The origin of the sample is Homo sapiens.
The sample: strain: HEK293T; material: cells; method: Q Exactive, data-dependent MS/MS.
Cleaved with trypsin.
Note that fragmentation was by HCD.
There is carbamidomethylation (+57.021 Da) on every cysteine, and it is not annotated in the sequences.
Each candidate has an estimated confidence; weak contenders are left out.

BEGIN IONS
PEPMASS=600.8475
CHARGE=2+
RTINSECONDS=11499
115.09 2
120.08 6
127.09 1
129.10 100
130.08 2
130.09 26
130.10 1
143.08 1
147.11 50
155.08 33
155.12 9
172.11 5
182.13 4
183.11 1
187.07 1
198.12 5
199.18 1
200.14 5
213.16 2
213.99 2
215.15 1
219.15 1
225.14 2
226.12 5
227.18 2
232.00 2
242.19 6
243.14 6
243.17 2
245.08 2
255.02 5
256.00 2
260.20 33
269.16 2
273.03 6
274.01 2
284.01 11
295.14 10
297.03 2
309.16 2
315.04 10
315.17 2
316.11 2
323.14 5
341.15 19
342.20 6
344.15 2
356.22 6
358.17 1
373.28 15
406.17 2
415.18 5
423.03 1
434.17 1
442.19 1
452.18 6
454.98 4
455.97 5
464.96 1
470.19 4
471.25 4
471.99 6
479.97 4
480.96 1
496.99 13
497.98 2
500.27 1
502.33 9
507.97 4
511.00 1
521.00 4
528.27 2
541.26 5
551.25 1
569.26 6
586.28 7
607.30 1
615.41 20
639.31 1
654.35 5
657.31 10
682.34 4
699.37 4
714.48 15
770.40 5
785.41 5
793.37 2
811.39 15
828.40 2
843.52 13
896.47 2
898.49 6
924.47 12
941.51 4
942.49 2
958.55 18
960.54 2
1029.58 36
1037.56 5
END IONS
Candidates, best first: {"(+43.01)-KADEVLEILK": "99%"}
Modified residues: carbamylation on the N-terminus | Formula: C53H93N13O18 | Calculated monoisotopic mass: 1199.6762 Da | Protein: U5 small nuclear ribonucleoprotein 200 kDa helicase (SNRNP200, O75643) | Position in protein: 285-294 | Precursor neutral mass: 1199.680 Da
Interpreted peaks: {"y1-H2O+": 129.10, "y1+": 147.11, "y9+": 1029.58, "y2+": 260.20, "y1-NH3+": 130.09, "y5+": 615.41, "b3-NH3+": 341.15, "y8+": 958.55, "y6+": 714.48, "b7-NH3+": 811.39, "y3+": 373.28, "y7+": 843.52, "b8-NH3+": 924.47, "y4+": 502.33, "b5+": 586.28, "y2-H2O+": 242.19, "b5-NH3+": 569.26, "int LE": 243.14, "int LEI": 356.22, "int EVL": 342.20, "b2-NH3+": 226.12, "b9-NH3+": 1037.56, "int ADEV": 415.18, "b1+": 172.11, "b8++": 471.25, "b8+": 941.51, "b6+": 699.37, "b4-NH3+": 470.19, "b6-NH3+": 682.34, "int DEV": 344.15, "b7+": 828.40, "int DE": 245.08, "b2-H2O+": 225.14, "int ADE": 316.11, "y2-NH3+": 243.17, "int IL": 227.18, "int VL": 213.16, "a2+": 215.15, "b3+": 358.17, "int IL-CO": 199.18, "int AD": 187.07}